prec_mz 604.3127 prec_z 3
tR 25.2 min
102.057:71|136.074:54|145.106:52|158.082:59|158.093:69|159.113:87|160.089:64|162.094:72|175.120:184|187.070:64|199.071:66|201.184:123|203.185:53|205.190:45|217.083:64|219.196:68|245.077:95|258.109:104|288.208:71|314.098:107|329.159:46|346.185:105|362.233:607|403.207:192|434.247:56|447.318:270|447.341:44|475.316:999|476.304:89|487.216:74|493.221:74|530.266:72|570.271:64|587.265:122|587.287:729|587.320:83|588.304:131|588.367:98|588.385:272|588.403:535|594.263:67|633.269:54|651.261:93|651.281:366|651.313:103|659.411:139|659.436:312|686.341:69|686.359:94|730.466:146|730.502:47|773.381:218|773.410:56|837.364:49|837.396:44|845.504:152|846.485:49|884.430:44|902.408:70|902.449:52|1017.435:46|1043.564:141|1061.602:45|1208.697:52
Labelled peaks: 175.120 y1 +R | 346.185 y3 +GN | 493.221 y4 +M[Oxidation] | 594.263 y5 +T | 651.281 y6 +G | 837.396 y8 +SV | 362.233 b1 +[iTRAQ8plex]-G | 475.316 b2 +I | 588.403 b3 +L | 659.436 b4 +A | 730.466 b5 +A | 845.504 b6 +D | 158.093 y1-NH3 | 329.159 y3-NH3 | 530.266 y5-CH4SO | 587.287 y6-CH4SO | 633.269 y6-H2O | 686.359 y7-CH4SO | 1043.564 b8-H2O | 447.318 a2 | 187.070 int. AD | 199.071 int. ES-H2O | 217.083 int. ES | 245.077 int. DE | 258.109 int. AAD
Proposed sequence: [iTRAQ8plex]-GILAADESVGTM[Oxidation]GNR
Assignment confidence: confident
Theoretical neutral mass: 1809.9198 Da
Intensity explained: 62%
Backbone bonds with an ion: 12 of 14
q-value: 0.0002
Protein match: Fructose-bisphosphate aldolase (ALDOB, A0ABI7WN22)
Species: Felis catus
Order taken from the database: S8-V9, G13-N14

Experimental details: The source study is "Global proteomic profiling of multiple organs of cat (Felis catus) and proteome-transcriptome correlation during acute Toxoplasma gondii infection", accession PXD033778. The material is from Felis catus. Sample details: time: 7 days post-infection. The proteins had been digested by trypsin. Acquired on TripleTOF 5600.